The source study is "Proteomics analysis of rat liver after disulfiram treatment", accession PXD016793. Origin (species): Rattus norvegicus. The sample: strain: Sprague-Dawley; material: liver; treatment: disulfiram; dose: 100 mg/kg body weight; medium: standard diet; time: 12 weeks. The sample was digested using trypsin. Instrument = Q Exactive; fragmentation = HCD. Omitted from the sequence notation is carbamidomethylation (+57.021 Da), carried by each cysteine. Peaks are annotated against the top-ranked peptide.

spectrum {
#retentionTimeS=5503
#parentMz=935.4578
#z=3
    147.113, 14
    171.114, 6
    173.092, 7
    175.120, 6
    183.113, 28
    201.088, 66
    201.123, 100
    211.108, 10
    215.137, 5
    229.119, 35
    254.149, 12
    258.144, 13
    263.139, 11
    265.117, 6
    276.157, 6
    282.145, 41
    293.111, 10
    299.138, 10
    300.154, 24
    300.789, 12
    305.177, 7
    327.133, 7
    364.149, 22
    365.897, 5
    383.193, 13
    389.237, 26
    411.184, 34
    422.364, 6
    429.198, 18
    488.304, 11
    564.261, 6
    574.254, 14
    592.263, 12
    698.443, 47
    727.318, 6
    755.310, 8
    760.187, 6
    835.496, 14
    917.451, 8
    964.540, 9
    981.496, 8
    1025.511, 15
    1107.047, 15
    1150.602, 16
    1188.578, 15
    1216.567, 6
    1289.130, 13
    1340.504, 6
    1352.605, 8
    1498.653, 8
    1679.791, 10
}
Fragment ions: y1 = 147.113, internal VA = 171.114, internal AE-28 = 173.092, internal AE = 201.088, a2 = 201.123, b2-18 = 211.108, b2 = 229.119, y2-18 = 258.144, internal EY-28 = 265.117, y2 = 276.157, b3-18 = 282.145, internal EY = 293.111, internal YY-28 = 299.138, b3 = 300.154, internal YY = 327.133, internal AEY = 364.149, y3 = 389.237, b4-18 = 411.184, b4 = 429.198, y4 = 488.304, a5 = 564.261, b5-18 = 574.254, b5 = 592.263, y6 = 698.443, b6 = 755.310, y7 = 835.496, y16-17^2 = 917.451, y8 = 964.540, y17-17^2 = 981.496, y18^2 = 1025.511, y19^2 = 1107.047, y9 = 1150.602, y20^2 = 1188.578
Leading candidate: EVAEYYAQNGNSAEKWEHPLVIEK [very strong, 99%]
PTMs: none | Monoisotopic mass: 2803.3453 Da | Share of listed intensity explained: 79% | From protein: Acyl-CoA dehydrogenase family member 11 (Acad11, B3DMA2) | Taxon: Rattus norvegicus